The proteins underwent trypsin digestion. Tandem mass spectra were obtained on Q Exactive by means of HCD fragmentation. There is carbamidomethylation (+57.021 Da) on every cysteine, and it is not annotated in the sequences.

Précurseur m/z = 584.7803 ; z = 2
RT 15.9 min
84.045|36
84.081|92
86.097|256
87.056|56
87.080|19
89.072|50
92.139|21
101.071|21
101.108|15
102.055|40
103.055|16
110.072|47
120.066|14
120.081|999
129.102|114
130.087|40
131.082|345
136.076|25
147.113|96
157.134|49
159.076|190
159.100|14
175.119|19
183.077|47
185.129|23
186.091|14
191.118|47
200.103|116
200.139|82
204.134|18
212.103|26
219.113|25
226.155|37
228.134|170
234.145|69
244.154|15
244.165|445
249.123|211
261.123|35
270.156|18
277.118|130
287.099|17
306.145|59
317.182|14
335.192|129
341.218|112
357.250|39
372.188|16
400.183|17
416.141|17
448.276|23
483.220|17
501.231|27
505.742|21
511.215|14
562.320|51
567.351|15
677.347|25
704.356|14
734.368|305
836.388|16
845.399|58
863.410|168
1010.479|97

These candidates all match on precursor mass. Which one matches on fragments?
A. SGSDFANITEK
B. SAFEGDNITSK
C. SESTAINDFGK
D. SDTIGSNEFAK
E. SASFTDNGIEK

SAFEGDNITSK (B). Count of matched b and y ions: 1 for A, 12 for B, 2 for C, 1 for D and 4 for E.

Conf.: 0.99
Annotation: 84.045: E-H2O immonium, 84.081: K-NH3 immonium, 86.097: L/I immonium, 87.056: N immonium, 101.108: K immonium, 102.055: E immonium, 120.081: F immonium, 129.102: y1-H2O, 130.087: y1-NH3, 131.082: a2, 147.113: y1, 159.076: b2, 191.118: internal-AF-CO, 200.139: internal-NI-CO, 219.113: internal-AF, 228.134: internal-NI, 234.145: y2, 249.123: internal-FE-CO, 277.118: internal-FE, 287.099: internal-GDN, 306.145: b3, 317.182: y3-H2O, 335.192: y3, 400.183: internal-GDNI, 416.141: internal-EGDN, 448.276: y4, 505.742: y9++, 562.320: y5, 677.347: y6, 734.368: y7, 845.399: y8-H2O, 863.410: y8, 1010.479: y9